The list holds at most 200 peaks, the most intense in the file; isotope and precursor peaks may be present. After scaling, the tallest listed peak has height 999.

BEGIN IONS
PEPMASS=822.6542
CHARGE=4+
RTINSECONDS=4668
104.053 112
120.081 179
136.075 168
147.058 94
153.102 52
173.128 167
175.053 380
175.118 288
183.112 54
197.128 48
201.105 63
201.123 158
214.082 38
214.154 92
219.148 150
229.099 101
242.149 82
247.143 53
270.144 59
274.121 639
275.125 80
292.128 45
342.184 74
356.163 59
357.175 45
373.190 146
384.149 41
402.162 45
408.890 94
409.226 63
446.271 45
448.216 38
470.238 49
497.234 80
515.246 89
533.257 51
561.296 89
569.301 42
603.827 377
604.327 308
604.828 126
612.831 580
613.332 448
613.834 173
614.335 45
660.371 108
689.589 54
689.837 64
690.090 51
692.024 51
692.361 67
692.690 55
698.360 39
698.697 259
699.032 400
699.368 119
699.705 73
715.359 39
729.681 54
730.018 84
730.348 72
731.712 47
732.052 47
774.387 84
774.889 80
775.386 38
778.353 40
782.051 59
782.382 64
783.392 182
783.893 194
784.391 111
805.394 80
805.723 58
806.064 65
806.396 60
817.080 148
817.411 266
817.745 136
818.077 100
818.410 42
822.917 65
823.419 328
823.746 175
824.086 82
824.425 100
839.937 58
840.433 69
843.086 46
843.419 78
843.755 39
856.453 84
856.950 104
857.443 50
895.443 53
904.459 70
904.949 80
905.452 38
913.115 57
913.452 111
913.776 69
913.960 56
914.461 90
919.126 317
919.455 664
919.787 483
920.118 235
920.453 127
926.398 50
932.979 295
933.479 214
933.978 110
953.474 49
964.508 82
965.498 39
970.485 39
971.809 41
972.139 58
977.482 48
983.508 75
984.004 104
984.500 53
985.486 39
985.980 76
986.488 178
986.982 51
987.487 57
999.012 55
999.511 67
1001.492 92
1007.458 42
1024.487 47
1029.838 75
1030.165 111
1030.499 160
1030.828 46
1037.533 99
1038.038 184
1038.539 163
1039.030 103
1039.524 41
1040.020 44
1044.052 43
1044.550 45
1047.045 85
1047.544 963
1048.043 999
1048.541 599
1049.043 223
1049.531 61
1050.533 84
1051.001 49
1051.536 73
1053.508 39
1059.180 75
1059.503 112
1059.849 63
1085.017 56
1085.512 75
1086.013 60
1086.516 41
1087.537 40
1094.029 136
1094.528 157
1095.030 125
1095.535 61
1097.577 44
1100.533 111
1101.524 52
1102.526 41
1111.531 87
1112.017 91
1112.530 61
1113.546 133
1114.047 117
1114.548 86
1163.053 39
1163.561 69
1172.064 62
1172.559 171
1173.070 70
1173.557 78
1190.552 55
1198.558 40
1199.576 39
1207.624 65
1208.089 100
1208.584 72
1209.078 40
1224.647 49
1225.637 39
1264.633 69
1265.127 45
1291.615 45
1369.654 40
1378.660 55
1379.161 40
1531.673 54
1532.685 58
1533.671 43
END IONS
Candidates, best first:
  LSSSGTPMLAGVSEYELPEDPRWELPRDR: 90%
Modifications: none
Chemical formula: C143H223N39O48S
Calculated mass: 3286.5928 Da
Precursor error: -1.6 ppm
Intensity explained: 38%
Bonds covered: 13 of 28
Protein match: Fibroblast growth factor receptor 1 (FGFR1, P11362)
Position in protein: 449-477
Protein's organism: Homo sapiens
Observed mass: 3286.588 Da
Residues whose order the peaks leave open: L1-S2, G5-T6, P7-M8, G11-V12, S13-E14, P18-D20, P21-D28
Fragment annotation: 104.05 (immonium M) | 136.08 (immonium Y) | 173.13 (a2) | 175.12 (y1) | 183.11 (b2-H2O) | 201.12 (b2) | 242.15 (LAG internal) | 270.14 (b3-H2O) | 342.18 (PML internal) | 357.18 (b4-H2O) | 373.19 (MLAG internal) | 408.89 (y9+++) | 409.23 (y9+++ M+1) | 470.24 (PMLAG internal) | 515.25 (b6-H2O) | 533.26 (b6) | 603.83 (y9-H2O++) | 604.33 (y9-H2O++ M+1) | 604.83 (y9-H2O++ M+2) | 612.83 (y9++) | 613.33 (y9++ M+1) | 613.83 (y9++ M+2) | 614.34 (y9++ M+3) | 729.68 (y17+++) | 730.02 (y17+++ M+1) | 730.35 (y17+++ M+2) | 774.39 (y12-H2O++) | 774.89 (y12-H2O++ M+1) | 775.39 (y12-H2O++ M+2) | 783.39 (y12++) | 783.89 (y12++ M+1) | 784.39 (y12++ M+2) | 805.39 (y20+++) | 805.72 (y20+++ M+1) | 806.06 (y20+++ M+2) | 806.40 (y20+++ M+3) | 839.94 (y13++) | 840.43 (y13++ M+1) | 843.09 (y21+++) | 843.42 (y21+++ M+1) | 843.76 (y21+++ M+2) | 895.44 (y14-H2O++) | 904.46 (y14++) | 919.13 (y23+++) | 919.46 (y23+++ M+1) | 919.79 (y23+++ M+2) | 920.12 (y23+++ M+3) | 953.47 (y7-H2O) | 971.81 (y25+++) | 972.14 (y25+++ M+1) | 977.48 (y15-NH3++) | 985.98 (y15++) | 1029.84 (y27+++) | 1030.17 (y27+++ M+1) | 1030.50 (y27+++ M+2) | 1030.83 (y27+++ M+3) | 1085.02 (y17-H2O++) | 1085.51 (y17-H2O++ M+1) | 1086.01 (y17-H2O++ M+2) | 1086.52 (y17-H2O++ M+3) | 1094.03 (y17++) | 1094.53 (y17++ M+1) | 1095.03 (y17++ M+2) | 1095.54 (y17++ M+3) | 1163.05 (y19-H2O++) | 1163.56 (y19-NH3++) | 1172.06 (y19++) | 1198.56 (y20-H2O++) | 1207.62 (y9-NH3) | 1224.65 (y9) | 1369.65 (y23-NH3++)

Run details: organism=Homo sapiens. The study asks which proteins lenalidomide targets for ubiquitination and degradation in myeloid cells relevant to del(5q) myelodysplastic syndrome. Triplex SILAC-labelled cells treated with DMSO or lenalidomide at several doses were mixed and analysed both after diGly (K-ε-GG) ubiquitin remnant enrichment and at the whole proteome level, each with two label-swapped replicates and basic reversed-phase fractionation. The sample: extract: whole proteome; method: triplex SILAC (light/medium/heavy), basic reversed-phase fractionation, Q Exactive; silac mix: light lenalidomide 1 uM, medium lenalidomide 10 uM, heavy DMSO; fraction: 09. Digestion was done with trypsin. Fragmentation method: HCD.